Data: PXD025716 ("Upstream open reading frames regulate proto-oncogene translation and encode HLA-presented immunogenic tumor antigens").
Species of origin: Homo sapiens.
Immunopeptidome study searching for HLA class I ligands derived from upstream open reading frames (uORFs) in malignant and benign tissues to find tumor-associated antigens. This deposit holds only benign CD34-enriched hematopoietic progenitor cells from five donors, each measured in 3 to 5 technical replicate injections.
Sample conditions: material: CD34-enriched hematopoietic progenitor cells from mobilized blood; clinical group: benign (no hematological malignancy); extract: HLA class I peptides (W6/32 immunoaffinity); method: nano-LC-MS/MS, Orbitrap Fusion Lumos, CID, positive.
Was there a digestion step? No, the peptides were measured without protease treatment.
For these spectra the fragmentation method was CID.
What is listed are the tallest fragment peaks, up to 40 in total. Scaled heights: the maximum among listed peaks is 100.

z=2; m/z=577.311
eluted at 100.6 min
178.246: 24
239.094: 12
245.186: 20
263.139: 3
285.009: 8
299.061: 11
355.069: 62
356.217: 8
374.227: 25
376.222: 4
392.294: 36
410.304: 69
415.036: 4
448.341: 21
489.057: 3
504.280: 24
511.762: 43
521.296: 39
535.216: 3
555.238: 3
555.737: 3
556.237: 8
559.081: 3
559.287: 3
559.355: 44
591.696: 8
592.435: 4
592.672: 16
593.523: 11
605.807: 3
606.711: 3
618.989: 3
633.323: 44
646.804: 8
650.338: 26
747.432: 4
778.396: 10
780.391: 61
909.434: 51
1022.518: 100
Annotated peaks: [(245.186, "y2"), (374.227, "y3"), (521.296, "y4"), (650.338, "y5"), (778.396, "y6"), (263.139, "b2"), (376.222, "b3"), (504.280, "b4"), (633.323, "b5"), (780.391, "b6"), (909.434, "b7"), (1022.518, "b8"), (356.217, "y3-H2O")]
Call: VYLQEFELL, 99%
Formula: C56H84N10O16
Matched intensity: 50%
Backbone bonds with an ion: 7 of 8
Protein's organism: Homo sapiens
Residues the ladder does not order: V1-Y2